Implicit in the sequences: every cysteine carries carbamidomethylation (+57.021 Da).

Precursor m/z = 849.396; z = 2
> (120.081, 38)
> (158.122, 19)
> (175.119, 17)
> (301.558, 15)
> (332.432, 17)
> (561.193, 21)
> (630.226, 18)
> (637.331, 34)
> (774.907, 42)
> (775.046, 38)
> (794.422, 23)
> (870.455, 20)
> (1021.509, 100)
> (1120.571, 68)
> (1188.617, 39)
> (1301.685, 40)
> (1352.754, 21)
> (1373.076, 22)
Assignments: y1 = 175.119 | y5 = 637.331 | y9 = 1021.509 | y10 = 1120.571 | b5-NH3 = 561.193 | imm. F = 120.081
Best hit: SDNNFVNNGVFTVDR (fairly confident, 90%)
Chemical formula: C72H108N22O26; Calculated mass: 1696.7805 Da; Share of listed intensity explained: 47%; Bonds covered: 4 of 14; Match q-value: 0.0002; Protein: beta-galactosidase (BKM63_11295, A0A1J7BU21); Neutral mass: 1696.777 Da

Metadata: Sampled organism(s): Flavobacterium johnsoniae. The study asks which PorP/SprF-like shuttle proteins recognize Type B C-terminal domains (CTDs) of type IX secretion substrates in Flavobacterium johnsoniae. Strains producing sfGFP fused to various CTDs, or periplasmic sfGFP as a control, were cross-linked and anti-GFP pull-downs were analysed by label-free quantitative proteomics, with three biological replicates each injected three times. Sample details: strain: CJ1827 (streptomycin-resistant derivative of ATCC 17061); material: cell lysate; medium: Casitone Yeast Extract (CYE); extract: anti-GFP co-immunoprecipitation after DSSO cross-linking. Cleavage enzyme: trypsin. Instrument of acquisition: Q Exactive Plus. The peak lists were processed by MaxQuant, which moves fragments of known charge to their 1+ m/z.